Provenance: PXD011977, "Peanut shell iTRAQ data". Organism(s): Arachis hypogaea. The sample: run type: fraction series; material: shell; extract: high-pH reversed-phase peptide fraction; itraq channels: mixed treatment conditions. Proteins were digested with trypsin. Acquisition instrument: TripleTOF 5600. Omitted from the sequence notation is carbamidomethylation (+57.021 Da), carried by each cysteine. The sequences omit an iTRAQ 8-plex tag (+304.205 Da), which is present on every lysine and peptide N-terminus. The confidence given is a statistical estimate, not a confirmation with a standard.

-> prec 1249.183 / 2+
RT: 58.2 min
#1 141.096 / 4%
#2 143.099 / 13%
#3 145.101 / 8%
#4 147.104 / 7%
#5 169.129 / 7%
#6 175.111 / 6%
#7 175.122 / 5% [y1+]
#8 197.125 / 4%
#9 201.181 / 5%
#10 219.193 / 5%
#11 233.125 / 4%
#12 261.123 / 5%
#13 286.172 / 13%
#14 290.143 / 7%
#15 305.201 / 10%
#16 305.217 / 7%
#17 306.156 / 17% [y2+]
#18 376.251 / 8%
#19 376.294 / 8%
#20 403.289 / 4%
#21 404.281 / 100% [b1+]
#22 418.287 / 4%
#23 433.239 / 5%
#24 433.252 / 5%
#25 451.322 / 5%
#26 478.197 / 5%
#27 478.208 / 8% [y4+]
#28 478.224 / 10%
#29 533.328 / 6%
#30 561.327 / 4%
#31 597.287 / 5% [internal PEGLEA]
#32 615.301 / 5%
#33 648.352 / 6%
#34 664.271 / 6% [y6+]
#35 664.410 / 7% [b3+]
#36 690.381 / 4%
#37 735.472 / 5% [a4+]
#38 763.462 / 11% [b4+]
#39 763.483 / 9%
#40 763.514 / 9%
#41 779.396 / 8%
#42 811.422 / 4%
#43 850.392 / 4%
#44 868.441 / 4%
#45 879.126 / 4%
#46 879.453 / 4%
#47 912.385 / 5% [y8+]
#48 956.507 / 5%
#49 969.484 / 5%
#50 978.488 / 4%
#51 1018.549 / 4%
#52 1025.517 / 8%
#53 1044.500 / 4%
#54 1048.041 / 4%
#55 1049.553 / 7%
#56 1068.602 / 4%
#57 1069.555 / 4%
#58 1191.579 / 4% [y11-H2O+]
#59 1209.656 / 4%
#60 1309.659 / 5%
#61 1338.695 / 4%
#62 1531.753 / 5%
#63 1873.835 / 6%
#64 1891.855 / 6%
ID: VPYVPEGLEAIIFTADGDMR
Certainty: fairly confident, 90%
Modifications: only the fixed ones
Share of listed intensity explained: 36%
Bonds covered: 8 of 19
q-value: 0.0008
Observed mass: 2496.351 Da
Residues whose order the peaks leave open: P2-Y3, P5-I12, F13-T14, A15-D16, G17-D18